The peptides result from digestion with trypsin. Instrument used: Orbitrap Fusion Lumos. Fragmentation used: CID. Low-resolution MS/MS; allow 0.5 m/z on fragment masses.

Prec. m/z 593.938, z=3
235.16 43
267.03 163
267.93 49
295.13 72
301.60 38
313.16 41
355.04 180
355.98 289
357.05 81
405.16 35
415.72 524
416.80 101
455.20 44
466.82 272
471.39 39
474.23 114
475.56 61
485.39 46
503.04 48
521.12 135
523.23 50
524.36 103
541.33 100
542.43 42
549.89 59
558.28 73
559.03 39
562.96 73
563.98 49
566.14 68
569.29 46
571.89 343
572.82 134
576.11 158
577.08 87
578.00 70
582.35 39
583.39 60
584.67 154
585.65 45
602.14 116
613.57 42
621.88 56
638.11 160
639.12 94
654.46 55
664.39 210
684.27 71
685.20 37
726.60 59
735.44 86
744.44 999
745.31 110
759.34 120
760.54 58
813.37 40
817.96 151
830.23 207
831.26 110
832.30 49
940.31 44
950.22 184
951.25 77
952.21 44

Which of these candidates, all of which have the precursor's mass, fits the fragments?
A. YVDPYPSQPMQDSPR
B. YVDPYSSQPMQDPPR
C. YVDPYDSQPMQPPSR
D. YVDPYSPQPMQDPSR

Answer: A, YVDPYPSQPMQDSPR. b and y ions matched in the spectrum: 12 for A, 5 for B, 6 for C and 10 for D.

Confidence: very high, 99%
Ions assigned: 415.72 -> y7 2+, 571.89 -> y10 2+, 466.82 -> b8-H2O 2+, 830.23 -> y7, 950.22 -> b8, 638.11 -> b5, 759.34 -> y13 2+, 602.14 -> y5, 474.23 -> y4, 831.26 -> y7 iso1, 524.36 -> b9 2+, 951.25 -> b8 iso1, 475.56 -> b8 2+, 523.23 -> y9 2+, 940.31 -> y8-H2O